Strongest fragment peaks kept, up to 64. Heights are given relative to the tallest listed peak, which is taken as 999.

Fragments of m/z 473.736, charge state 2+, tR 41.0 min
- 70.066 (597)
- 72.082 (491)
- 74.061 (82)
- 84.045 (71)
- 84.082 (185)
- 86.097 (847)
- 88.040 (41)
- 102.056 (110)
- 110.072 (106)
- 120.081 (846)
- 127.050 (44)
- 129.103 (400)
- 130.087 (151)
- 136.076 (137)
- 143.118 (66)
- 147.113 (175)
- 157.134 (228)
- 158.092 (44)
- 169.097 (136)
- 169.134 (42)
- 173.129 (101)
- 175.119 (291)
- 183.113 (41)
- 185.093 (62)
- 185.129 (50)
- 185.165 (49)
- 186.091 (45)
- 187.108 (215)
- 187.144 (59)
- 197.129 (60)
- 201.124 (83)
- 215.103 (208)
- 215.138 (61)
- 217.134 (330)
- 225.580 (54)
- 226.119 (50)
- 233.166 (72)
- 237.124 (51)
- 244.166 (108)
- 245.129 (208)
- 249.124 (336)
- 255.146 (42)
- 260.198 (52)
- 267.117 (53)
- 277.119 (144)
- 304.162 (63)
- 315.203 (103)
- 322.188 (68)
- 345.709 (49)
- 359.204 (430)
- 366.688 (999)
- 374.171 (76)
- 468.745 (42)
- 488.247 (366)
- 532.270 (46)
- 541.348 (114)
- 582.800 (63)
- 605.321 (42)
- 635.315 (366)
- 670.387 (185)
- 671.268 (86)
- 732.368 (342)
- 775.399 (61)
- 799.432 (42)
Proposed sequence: VDPFEPSR - 98%
PTMs: none
Matched intensity: 59%
Cleavages seen: 5 of 7
Measured neutral mass: 945.457 Da
Interpreted peaks:
  366.69 y6(2+)
  120.08 imm(F)
  70.07 imm(P)
  72.08 imm(V)
  359.20 y3
  488.25 y4
  635.32 y5
  732.37 y6
  249.12 int FE-CO
  217.13 int PF-CO
  175.12 y1
  187.11 a2
  215.10 b2
  245.13 int PF
  277.12 int FE
  102.06 imm(E)
  374.17 int PFE
  84.05 imm(E-H2O)
  185.09 int PS
  158.09 y1-NH3
  88.04 imm(D)

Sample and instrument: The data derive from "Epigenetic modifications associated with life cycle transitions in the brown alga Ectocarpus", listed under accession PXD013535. Derived from Ectocarpus siliculosus. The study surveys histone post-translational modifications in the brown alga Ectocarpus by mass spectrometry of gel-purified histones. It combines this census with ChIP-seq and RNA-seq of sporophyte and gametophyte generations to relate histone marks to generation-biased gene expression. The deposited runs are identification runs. Protease used: trypsin. Data were collected with HCD fragmentation on Q Exactive HF-X.